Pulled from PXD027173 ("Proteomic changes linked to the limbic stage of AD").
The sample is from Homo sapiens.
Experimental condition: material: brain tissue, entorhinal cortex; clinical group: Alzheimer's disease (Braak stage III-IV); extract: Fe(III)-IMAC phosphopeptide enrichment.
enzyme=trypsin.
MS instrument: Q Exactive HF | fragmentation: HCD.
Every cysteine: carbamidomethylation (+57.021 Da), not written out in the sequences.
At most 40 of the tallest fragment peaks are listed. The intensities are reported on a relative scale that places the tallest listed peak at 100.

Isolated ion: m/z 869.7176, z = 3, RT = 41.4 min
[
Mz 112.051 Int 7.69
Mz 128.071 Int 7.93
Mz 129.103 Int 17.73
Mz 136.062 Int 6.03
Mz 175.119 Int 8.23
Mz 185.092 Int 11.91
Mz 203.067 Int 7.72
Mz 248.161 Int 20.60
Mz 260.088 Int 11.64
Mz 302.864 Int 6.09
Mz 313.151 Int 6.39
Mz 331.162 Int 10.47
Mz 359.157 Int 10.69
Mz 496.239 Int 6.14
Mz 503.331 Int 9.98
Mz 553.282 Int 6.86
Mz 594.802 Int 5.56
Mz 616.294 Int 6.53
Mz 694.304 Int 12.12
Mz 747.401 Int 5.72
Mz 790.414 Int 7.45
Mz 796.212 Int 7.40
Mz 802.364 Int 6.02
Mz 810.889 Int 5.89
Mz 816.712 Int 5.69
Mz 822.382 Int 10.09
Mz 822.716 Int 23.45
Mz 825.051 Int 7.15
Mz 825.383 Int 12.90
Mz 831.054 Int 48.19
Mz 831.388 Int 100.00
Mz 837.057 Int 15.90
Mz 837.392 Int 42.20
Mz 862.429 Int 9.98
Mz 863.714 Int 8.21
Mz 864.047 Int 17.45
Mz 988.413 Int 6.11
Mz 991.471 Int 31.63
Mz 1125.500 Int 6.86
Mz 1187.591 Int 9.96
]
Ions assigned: 175.119 -> y1, 503.331 -> y4, 747.401 -> y6, 862.429 -> y7, 991.471 -> y8, 496.239 -> y8(2+), 802.364 -> y21(3+), 203.067 -> b2, 260.088 -> b3, 359.157 -> b4, 616.294 -> b6, 1187.591 -> y10-H3PO4, 331.162 -> a4, 837.057 -> precursor-H3PO4(3+), 863.714 -> precursor-H2O(3+), 864.047 -> precursor-NH3(3+), 837.392 -> precursor-H3PO4(3+) 13C
Sequences that fit:
  SDGVKESSESTNTT[+79.9663]IEDEDTKVR (confidence 30%)
  SDGVKESSES[+79.9663]TNTTIEDEDTKVR (confidence 15%)
  SDGVKESS[+79.9663]ESTNTTIEDEDTKVR (confidence 10%)
  SDGVKES[+79.9663]SESTNTTIEDEDTKVR (confidence 10%)
Observed mass: 2606.131 Da